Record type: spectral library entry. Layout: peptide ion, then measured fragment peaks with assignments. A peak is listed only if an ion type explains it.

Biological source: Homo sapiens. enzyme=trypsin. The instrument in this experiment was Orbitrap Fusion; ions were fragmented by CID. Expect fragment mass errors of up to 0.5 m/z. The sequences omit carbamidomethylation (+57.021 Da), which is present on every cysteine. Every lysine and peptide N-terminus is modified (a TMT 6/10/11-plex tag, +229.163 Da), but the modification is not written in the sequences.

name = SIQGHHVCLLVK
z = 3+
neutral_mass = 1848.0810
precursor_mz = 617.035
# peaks
376.3 -> I=0.449 "y1"
431.3 -> I=0.375 "y9^3+ or y5^2+"
445.3 -> I=1.000 "b6^2+"
475.4 -> I=0.568 "y2"
480.8 -> I=0.253 "y6^2+"
494.9 -> I=0.598 "b7^2+"
549.5 -> I=0.449 "y7^2+"
574.8 -> I=0.489 "b8^2+"
588.5 -> I=0.596 "y3"
589.7 -> I=0.215 "y3 isotope"
631.5 -> I=0.522 "b9^2+"
688.0 -> I=0.797 "b10^2+"
701.5 -> I=0.259 "y4"
737.9 -> I=0.182 "b11^2+"
752.5 -> I=0.514 "b5"
861.6 -> I=0.689 "y5"
862.6 -> I=0.321 "y5 isotope"
960.6 -> I=0.252 "y6"
Conf.: 99%

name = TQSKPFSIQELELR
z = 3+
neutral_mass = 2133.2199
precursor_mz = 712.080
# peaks
288.2 -> I=0.311 "y2"
452.3 -> I=0.244 "b4^2+"
459.4 -> I=0.038 "b2"
530.3 -> I=0.146 "y4"
574.6 -> I=0.108 "b6^2+"
617.9 -> I=0.094 "b7^2+"
674.5 -> I=0.136 "b8^2+"
706.0 -> I=0.132 "p-H2O^3+"
738.5 -> I=0.071 "b9^2+"
803.1 -> I=0.396 "b10^2+"
838.8 -> I=0.129 "y12^2+"
859.7 -> I=0.296 "b11^2+"
902.5 -> I=0.084 "y13^2+"
924.2 -> I=1.000 "b12^2+"
1231.7 -> I=0.094 "y10"
1232.7 -> I=0.075 "y10 isotope"
Conf.: 99%

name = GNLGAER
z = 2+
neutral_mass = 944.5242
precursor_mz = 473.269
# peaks
158.1 -> I=0.102 "y1-NH3"
175.1 -> I=0.527 "y1"
286.1 -> I=0.058 "y2-H2O"
304.2 -> I=0.065 "y2"
358.2 -> I=0.076 "y3-NH3"
373.3 -> I=0.058 "a2"
401.3 -> I=0.195 "b2"
432.2 -> I=0.118 "y4"
464.5 -> I=1.000 "p-H2O^2+"
486.3 -> I=0.087 "a3"
514.4 -> I=0.215 "b3"
515.4 -> I=0.065 "b3 isotope"
545.3 -> I=0.073 "y5"
571.4 -> I=0.328 "b4"
572.5 -> I=0.125 "b4 isotope"
614.4 -> I=0.099 "a5"
625.3 -> I=0.061 "b5-NH3"
642.4 -> I=0.521 "b5"
643.4 -> I=0.126 "b5 isotope"
659.4 -> I=0.054 "y6"
743.4 -> I=0.122 "a6"
771.4 -> I=0.880 "b6"
772.4 -> I=0.251 "b6 isotope"
Conf.: 99%

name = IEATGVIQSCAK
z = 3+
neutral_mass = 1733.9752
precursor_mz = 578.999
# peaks
376.3 -> I=0.139 "y1"
377.2 -> I=0.038 "y1 isotope"
447.3 -> I=0.152 "y2"
457.4 -> I=0.121 "b7^2+"
564.8 -> I=1.000 "b9^2+"
607.3 -> I=0.068 "y3"
635.9 -> I=0.093 "b10-H2O^2+"
680.3 -> I=0.081 "b11^2+"
694.5 -> I=0.099 "y4"
695.3 -> I=0.027 "y4 isotope"
800.5 -> I=0.098 "b6"
801.4 -> I=0.029 "b6 isotope"
822.5 -> I=0.046 "y5"
913.6 -> I=0.068 "b7"
1041.6 -> I=0.044 "b8"
Conf.: 99%